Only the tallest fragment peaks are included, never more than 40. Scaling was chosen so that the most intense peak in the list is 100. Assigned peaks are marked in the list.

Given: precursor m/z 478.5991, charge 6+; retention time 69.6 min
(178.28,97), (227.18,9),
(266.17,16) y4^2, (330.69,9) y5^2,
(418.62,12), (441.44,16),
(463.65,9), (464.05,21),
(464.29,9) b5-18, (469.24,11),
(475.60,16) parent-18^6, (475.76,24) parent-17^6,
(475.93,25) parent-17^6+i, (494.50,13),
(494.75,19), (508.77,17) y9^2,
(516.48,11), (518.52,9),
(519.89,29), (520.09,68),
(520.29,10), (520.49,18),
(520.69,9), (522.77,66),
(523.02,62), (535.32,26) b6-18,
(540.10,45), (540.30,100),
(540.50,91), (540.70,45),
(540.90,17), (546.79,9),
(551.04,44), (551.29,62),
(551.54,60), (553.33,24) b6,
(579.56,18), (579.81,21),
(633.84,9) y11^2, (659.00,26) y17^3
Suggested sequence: GLTPLAILLTHAHFDHIGALDEVREK [0.60]
Measured neutral mass: 2865.551 Da

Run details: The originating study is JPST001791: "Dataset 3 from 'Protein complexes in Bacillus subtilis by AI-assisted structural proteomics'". Material from Bacillus subtilis subsp. subtilis str. 168 was analysed. Sample conditions: strain: 168; material: cells, soluble proteome; treatment: in-cell crosslinking with DSSO; extract: crosslinked peptides enriched by cation exchange and size exclusion chromatography. Enzyme used for proteolysis: trypsin. MS instrument: Orbitrap Fusion Lumos.